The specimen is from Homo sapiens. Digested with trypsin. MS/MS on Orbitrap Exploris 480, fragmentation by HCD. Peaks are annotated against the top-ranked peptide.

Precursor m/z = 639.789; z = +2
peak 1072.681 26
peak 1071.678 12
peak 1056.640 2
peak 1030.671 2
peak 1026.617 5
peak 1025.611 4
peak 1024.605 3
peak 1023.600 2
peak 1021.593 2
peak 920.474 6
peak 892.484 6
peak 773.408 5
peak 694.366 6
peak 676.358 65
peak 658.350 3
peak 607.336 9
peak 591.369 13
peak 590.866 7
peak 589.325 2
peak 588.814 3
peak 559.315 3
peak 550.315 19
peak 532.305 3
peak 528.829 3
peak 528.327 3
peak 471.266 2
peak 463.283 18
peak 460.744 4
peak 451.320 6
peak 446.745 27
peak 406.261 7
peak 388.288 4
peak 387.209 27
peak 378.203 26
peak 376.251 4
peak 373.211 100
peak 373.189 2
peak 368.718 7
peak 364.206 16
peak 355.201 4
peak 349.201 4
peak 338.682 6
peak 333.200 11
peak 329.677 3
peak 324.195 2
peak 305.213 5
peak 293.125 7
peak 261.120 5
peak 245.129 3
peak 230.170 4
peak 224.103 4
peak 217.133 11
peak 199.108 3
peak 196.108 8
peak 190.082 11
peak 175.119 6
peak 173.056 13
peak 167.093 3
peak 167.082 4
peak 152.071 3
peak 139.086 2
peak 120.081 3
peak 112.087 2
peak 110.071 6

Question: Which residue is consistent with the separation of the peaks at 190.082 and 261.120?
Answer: The gap comes to 71.038. The residue that fits is alanine (A), residue mass 71.037.

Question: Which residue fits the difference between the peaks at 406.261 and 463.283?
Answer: Subtraction gives 57.022, which matches the residue mass of glycine (G) (57.021).

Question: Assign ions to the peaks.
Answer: 190.082 y2 +GN, 261.120 y3 +A, 406.261 b1 +(tmtpro)-T, 463.283 b2 +G, 550.315 b3 +S, 607.336 b4 +G, 173.056 y2-NH3, 532.305 b3-H2O, 589.325 b4-H2O, 676.358 b5-H3PO4, 773.408 b6-H3PO4, 920.474 b7-H3PO4, 373.189 internal-PFAG, 120.081 F immonium, 305.213 tag ion

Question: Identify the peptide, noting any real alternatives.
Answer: (tmtpro)-TGSGS(ph)PFAGN
How sure: 0.99

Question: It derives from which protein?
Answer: Zinc finger CCCH domain-containing protein 4 (ZC3H4, Q9UPT8), residues 1265 to 1274.

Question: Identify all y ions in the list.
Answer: y2 and y3.

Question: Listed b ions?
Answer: b1, b2, b3 and b4.

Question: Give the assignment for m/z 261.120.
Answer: The ion y3 accounts for m/z 261.120: the last 3 residues (AGN), charge 1+.